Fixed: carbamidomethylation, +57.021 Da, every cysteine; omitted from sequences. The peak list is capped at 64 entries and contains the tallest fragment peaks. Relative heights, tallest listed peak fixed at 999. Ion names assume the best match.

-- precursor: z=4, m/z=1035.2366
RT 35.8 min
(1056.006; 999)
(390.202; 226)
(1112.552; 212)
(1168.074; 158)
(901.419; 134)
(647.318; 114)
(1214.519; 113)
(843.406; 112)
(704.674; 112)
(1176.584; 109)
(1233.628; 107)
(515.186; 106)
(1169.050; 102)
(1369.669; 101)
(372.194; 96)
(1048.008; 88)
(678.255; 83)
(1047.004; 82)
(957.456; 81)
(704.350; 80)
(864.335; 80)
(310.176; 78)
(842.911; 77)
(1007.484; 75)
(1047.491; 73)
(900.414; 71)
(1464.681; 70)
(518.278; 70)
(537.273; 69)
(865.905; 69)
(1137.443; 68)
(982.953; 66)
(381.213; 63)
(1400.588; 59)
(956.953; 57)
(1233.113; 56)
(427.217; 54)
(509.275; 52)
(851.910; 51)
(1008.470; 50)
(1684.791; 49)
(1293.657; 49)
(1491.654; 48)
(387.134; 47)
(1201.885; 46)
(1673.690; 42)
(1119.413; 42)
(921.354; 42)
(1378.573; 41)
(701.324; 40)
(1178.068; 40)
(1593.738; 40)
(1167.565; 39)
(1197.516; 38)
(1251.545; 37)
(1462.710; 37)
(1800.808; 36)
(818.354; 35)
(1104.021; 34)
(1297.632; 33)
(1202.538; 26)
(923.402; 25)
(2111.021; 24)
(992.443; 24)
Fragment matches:
* 310.176 = y(2)+
* 372.194 = b(3)-H2O+
* 381.213 = y(3)+
* 387.134 = internal-PEC
* 390.202 = b(3)+
* 427.217 = internal-PTLD
* 509.275 = a(4)+
* 518.278 = y(4)+
* 537.273 = b(4)+
* 647.318 = y(5)+
* 678.255 = internal-PECQY
* 704.350 = y(17)+++
* 842.911 = y(13)++
* 843.406 = y(13)++ 13C
* 864.335 = internal-PECQYW
* 900.414 = y(14)++
* 923.402 = b(7)+
* 956.953 = y(15)++
* 957.456 = y(15)++ 13C
* 1007.484 = y(16)++
* 1047.004 = y(17)-H2O++
* 1047.491 = y(17)-NH3++
* 1056.006 = y(17)++
* 1104.021 = y(18)-NH3++
* 1112.552 = y(18)++
* 1167.565 = y(19)-H2O++
* 1168.074 = y(19)-NH3++
* 1176.584 = y(19)++
* 1214.519 = b(9)+
* 1233.113 = y(20)++
* 1293.657 = y(10)+
* 1297.632 = y(21)++
* 1369.669 = y(23)++
* 1400.588 = b(10)+
* 1462.710 = y(24)++
* 1673.690 = b(13)+
* 1684.791 = y(13)+
* 2111.021 = y(17)+
Match: ELFFPECQYWGSELQLPTLDFEDVLRYDEHAYK [high]
Modified residues: only the fixed ones
Molecular formula: C192H269N43O58S
Error: +0.7 ppm
Explained intensity: 71%
Protein match: Gamma-butyrobetaine dioxygenase (BBOX1, O75936)
Location: 107-139
Observed mass: 4136.917 Da

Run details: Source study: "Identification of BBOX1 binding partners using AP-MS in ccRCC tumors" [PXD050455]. Sample species: Homo sapiens. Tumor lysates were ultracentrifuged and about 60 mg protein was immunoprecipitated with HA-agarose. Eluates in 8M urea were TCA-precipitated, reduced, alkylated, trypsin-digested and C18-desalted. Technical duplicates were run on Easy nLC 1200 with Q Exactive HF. Experimental condition: material: cell-derived xenograft tumor; extract: HA-agarose immunoprecipitate, tryptic digest. Peptides were generated by digestion with trypsin. Recorded with HCD fragmentation (instrument: Q Exactive HF).